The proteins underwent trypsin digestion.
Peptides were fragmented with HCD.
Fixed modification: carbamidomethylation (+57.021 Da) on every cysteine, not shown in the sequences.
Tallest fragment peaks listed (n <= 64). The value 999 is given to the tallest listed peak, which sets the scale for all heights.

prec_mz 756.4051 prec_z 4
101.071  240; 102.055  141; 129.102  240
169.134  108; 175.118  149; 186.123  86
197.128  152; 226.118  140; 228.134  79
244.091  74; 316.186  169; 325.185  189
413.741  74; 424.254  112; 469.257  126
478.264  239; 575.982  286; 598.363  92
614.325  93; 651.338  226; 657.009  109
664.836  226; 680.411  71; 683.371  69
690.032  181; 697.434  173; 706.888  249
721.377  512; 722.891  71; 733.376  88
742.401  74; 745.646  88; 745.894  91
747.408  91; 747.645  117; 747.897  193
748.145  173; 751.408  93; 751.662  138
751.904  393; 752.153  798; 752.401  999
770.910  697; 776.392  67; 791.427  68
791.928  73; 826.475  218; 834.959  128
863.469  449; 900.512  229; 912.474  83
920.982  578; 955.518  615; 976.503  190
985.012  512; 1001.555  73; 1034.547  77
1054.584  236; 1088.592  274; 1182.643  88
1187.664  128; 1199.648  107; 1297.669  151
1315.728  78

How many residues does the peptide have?
26 residues in total.

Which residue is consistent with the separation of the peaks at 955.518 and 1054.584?
Peak-to-peak difference 99.066; matches valine (V), residue mass 99.068.

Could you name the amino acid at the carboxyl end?
Arginine, R.

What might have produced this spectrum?
QVRTIVEEVQDGKVISSREQVHQTTR
Reliability: secure, 99%

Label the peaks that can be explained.
101.071 = a1+ | 102.055 = imm. E | 175.118 = y1+ | 186.123 = int(GK) | 228.134 = b2+ | 244.091 = int(QD) | 413.741 = b7++ | 469.257 = b8-H2O++ | 478.264 = b8++ | 575.982 = y15+++ | 598.363 = b5+ | 614.325 = y16+++ | 657.009 = y17+++ | 664.836 = y11++ | 680.411 = b6-NH3+ | 690.032 = y18+++ | 697.434 = b6+ | 721.377 = y12++ | 751.904 = precursor-H2O++++ | 752.153 = precursor-NH3++++ | 752.401 = precursor-NH3++++ iso1 | 770.910 = y13++ | 791.427 = b14++ | 791.928 = b14++ iso1 | 826.475 = b7+ | 834.959 = y14++ | 863.469 = y15++ | 912.474 = y16-NH3++ | 920.982 = y16++ | 955.518 = b8+ | 976.503 = y17-NH3++ | 985.012 = y17++ | 1034.547 = y18++ | 1054.584 = b9+ | 1182.643 = b10+ | 1297.669 = b11+

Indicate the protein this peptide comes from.
Keratin, type I cytoskeletal 17 (KRT17, Q04695), residues 407 to 432.

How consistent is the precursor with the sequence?
The mass error is -1.4 ppm, as the calculated m/z is 756.4062.